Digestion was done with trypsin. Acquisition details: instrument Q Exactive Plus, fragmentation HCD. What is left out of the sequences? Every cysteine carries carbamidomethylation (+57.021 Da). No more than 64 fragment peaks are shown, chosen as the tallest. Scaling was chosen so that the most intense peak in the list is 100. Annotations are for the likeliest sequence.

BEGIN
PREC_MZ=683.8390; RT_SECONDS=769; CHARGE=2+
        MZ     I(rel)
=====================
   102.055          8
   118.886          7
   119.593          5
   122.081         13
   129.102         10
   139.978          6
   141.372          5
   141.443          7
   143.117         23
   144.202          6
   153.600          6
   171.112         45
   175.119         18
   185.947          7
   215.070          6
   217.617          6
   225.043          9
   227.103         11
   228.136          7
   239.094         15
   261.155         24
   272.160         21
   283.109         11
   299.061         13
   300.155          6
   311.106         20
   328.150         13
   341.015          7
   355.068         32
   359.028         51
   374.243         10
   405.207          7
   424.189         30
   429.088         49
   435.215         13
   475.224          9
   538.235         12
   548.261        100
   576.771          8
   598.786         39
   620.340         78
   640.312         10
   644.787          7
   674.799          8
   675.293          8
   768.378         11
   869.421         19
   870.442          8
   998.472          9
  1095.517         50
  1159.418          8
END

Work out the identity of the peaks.
175.119,y1
640.312,y5
768.378,y6
869.421,y7
435.215,y7²⁺
998.472,y8
1095.517,y9
548.261,y9²⁺
598.786,y10²⁺
171.112,b2
272.160,b3
143.117,a2
328.150,int TPE
102.055,E immonium

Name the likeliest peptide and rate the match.
AVTPETQHEQAR
Confidence: 0.99

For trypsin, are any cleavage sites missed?
No missed sites.

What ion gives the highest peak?
m/z 548.261 is y9²⁺: the last 9 residues (PETQHEQAR), charge 2+.

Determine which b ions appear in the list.
b2 and b3.